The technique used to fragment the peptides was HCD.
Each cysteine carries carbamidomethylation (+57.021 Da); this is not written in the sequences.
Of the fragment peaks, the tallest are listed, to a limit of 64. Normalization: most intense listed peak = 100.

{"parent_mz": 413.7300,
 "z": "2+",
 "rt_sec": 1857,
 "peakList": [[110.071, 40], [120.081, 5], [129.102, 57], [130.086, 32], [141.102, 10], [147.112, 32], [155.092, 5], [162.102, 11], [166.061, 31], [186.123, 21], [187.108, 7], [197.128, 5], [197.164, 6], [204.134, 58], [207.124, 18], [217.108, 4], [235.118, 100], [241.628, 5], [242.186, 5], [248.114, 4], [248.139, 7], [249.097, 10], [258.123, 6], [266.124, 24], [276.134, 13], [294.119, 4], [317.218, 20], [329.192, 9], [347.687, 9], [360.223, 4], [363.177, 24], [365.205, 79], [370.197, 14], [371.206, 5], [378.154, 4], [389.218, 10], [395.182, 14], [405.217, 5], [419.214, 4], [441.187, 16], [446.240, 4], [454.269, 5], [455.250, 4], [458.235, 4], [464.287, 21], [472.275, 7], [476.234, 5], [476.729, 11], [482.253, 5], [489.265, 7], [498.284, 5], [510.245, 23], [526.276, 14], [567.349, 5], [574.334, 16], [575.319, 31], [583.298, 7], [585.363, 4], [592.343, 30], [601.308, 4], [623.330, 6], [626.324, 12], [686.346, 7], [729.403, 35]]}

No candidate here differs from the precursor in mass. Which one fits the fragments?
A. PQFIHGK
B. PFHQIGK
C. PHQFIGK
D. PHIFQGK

Final answer: C, PHQFIGK. b and y ions that find a matching peak: 6 for A, 7 for B, 11 for C and 8 for D.

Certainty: 0.99
Peak annotations: Imm-H (110.071) | Imm-F (120.081) | y(1)-18 (129.102) | y(1)-17 (130.086) | y(1) (147.112) | y(2)-18 (186.123) | y(2)-17 (187.108) | y(2) (204.134) | a(2) (207.124) | b(2)-18 (217.108) | b(2) (235.118) | internal-QF-28 (248.139) | internal-HQ (266.124) | internal-QF (276.134) | y(3) (317.218) | b(3) (363.177) | y(6)^2 (365.205) | internal-QFI (389.218) | p-17^2 (405.217) | internal-QFIG (446.240) | y(4) (464.287) | a(4) (482.253) | b(4) (510.245) | internal-HQFI (526.276) | y(5)-17 (575.319) | y(5) (592.343) | b(5) (623.330) | y(6) (729.403)